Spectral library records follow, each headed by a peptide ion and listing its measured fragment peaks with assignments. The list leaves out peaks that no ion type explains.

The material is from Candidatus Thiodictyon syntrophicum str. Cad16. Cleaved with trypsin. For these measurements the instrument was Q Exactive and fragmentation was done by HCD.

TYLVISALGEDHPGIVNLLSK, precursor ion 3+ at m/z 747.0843
129.102 / 5.5 (y1-H2O); 130.086 / 4.0 (y1-NH3); 136.075 / 9.8 (immonium Y); 147.113 / 6.1 (y1); 185.164 / 13.8 (internal LV-CO); 213.159 / 11.5 (internal LV); 216.134 / 4.0 (y2-H2O); 234.144 / 20.0 (y2)
237.123 / 100.0 (a2); 249.159 / 1.9 (internal YL-CO); 254.149 / 5.3 (internal ISA-H2O); 265.118 / 81.6 (b2); 272.160 / 4.0 (internal ISA); 277.154 / 3.2 (internal YL); 347.228 / 7.6 (y3); 360.191 / 4.5 (b3-H2O)
371.228 / 3.3 (internal VISA); 378.201 / 44.6 (b3); 385.244 / 1.7 (y7-NH3++); 449.275 / 5.7 (a4); 459.260 / 1.8 (b4-H2O); 460.311 / 3.2 (y4); 477.270 / 10.9 (b4); 574.354 / 5.4 (y5)
594.360 / 1.7 (internal PGIVNL); 673.423 / 4.4 (y6); 689.868 / 13.3 (y13++); 781.928 / 9.9 (y15++); 825.446 / 16.5 (y16++); 843.529 / 3.6 (y8); 872.986 / 2.8 (y17-H2O++); 881.987 / 32.3 (y17++)
931.524 / 16.6 (y18++); 940.581 / 36.5 (y9); 988.062 / 13.9 (y19++); 1077.640 / 4.2 (y10); 1192.676 / 2.6 (y11); 1321.704 / 2.9 (y12); 1378.732 / 10.0 (y13); 1491.818 / 3.2 (y14)
Confidence: confident

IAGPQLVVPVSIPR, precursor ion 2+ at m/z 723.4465
155.081 / 2.5 (internal GP); 157.133 / 2.3 (a2); 185.128 / 2.6 (b2); 197.128 / 2.5 (internal VP); 198.123 / 2.7 (internal PQ-CO); 214.154 / 2.4 (a3); 226.118 / 27.8 (internal PQ); 242.149 / 6.8 (b3)
255.144 / 3.2 (y2-NH3); 272.170 / 14.9 (y2); 283.139 / 14.7 (internal GPQ); 284.161 / 2.2 (internal PVS); 311.208 / 1.8 (a4); 339.202 / 13.3 (b4); 354.176 / 2.1 (internal AGPQ); 368.228 / 6.8 (y3-NH3)
396.222 / 10.1 (internal GPQL); 438.271 / 8.6 (internal PQLV); 439.267 / 8.2 (a5); 450.233 / 9.1 (b5-NH3); 467.262 / 11.8 (b5); 472.285 / 2.9 (y4); 552.349 / 2.6 (a6); 571.359 / 2.0 (y5)
580.344 / 3.9 (b6); 594.359 / 8.4 (y11-NH3++); 602.870 / 2.8 (y11++); 668.407 / 100.0 (y6); 767.474 / 65.7 (y7); 866.544 / 81.2 (y8); 979.627 / 31.7 (y9); 1107.695 / 2.5 (y10)
1261.769 / 2.8 (y12)
Confidence: confident